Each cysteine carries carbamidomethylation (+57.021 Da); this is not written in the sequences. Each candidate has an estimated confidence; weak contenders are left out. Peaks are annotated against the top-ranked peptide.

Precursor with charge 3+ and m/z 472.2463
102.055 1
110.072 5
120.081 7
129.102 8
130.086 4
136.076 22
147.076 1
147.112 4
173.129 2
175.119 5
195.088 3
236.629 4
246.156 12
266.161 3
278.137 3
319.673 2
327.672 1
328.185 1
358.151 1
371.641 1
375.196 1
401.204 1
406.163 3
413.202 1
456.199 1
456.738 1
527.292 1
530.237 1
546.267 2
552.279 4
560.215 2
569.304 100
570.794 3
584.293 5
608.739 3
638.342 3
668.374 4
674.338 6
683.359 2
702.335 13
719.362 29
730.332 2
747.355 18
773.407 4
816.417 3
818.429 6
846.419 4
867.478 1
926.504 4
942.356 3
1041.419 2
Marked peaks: imm E = 102.055 | imm H = 110.072 | imm F = 120.081 | imm Y = 136.076 | y1 = 175.119 | internal-HG = 195.088 | y4++ = 236.629 | y2 = 246.156 | b2 = 266.161 | y3 = 375.196 | internal-HGNF = 456.199 | y5-NH3 = 552.279 | y5 = 569.304 | b5 = 584.293 | y6 = 668.374 | a6 = 719.362 | b6-NH3 = 730.332 | b6 = 747.355 | a7 = 818.429 | b7 = 846.419
Ranking:
  KHGNFYVPPEAR (confident)
Chemical formula: C65H95N19O17; Matched intensity: 73%; Bonds covered: 8 of 11; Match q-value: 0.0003; Precursor neutral mass: 1413.717 Da; Residues whose order the peaks leave open: K1-H2, G3-F5

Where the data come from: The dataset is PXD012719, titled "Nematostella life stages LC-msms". Sample origin: Nematostella vectensis. Proteins were proteolysed with trypsin. Instrument: Q Exactive. Processing: isotope clusters collapsed and converted to charge 1; other peaks left as measured.